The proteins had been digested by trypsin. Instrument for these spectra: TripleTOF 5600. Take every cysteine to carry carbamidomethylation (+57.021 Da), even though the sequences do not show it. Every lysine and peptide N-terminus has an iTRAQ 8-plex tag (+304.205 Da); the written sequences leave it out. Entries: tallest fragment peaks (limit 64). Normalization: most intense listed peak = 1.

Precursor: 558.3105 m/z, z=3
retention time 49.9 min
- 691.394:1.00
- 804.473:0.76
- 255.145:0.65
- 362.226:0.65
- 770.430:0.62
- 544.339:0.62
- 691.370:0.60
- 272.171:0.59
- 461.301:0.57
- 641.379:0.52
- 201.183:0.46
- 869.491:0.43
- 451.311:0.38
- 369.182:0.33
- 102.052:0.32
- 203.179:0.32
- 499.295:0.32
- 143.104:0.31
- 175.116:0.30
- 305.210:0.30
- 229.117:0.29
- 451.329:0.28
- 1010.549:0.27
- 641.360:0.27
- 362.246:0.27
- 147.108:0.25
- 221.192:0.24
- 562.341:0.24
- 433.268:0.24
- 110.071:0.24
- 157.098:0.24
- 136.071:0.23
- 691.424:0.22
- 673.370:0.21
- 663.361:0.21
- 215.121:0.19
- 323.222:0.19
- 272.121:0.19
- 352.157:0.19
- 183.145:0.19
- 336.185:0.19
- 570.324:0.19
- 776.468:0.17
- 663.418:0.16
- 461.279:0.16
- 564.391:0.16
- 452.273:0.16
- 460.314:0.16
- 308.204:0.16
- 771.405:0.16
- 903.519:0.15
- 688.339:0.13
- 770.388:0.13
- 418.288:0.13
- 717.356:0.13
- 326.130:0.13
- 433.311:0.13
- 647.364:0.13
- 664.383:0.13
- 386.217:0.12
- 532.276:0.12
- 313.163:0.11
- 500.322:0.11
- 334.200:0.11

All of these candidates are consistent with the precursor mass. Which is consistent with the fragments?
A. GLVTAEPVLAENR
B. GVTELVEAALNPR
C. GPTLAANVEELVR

Answer B: GVTELVEAALNPR.

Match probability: 99%
Labelled peaks:
175.116  y_1
272.171  y_2
386.217  y_3
499.295  y_4
570.324  y_5
641.379  y_6
770.430  y_7
869.491  y_8
362.226  b_1
461.301  b_2
562.341  b_3
691.394  b_4
804.473  b_5
903.519  b_6
255.145  y_2-NH3
369.182  y_3-NH3
647.364  y_12-H2O^2
544.339  b_3-H2O
673.370  b_4-H2O
433.311  a_2
776.468  a_5
229.117  internal VE
272.121  internal EAA
102.052  Imm-E
305.210  tag ion